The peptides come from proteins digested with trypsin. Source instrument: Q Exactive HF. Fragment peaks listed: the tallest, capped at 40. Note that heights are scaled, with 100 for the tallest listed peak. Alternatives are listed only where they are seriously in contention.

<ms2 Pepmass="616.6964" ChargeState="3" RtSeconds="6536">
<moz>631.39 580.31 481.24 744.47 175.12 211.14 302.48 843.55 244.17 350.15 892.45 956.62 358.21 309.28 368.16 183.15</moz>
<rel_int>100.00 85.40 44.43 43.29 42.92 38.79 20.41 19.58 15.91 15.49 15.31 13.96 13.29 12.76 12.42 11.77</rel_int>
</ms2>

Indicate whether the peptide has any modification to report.
Negative.

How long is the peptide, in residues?
It contains 16 residues.

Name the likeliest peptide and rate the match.
ETHLVPSQLVLPLFVR (very strong)

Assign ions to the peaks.
175.12 is y1 | 183.15 is LP-CO internal | 211.14 is LP internal | 350.15 is b3-H2O | 358.21 is PLF internal | 368.16 is b3 | 481.24 is b4 | 580.31 is b5 | 631.39 is y5 | 744.47 is y6 | 843.55 is y7 | 892.45 is b8 | 956.62 is y8

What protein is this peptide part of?
Delta-aminolevulinic acid dehydratase (MTE01_30890, A0A4Y3QP99, Microbacterium testaceum), residues 23 to 38.

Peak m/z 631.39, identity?
At m/z 631.39: y5, corresponding to the last 5 residues (PLFVR), charge 1+.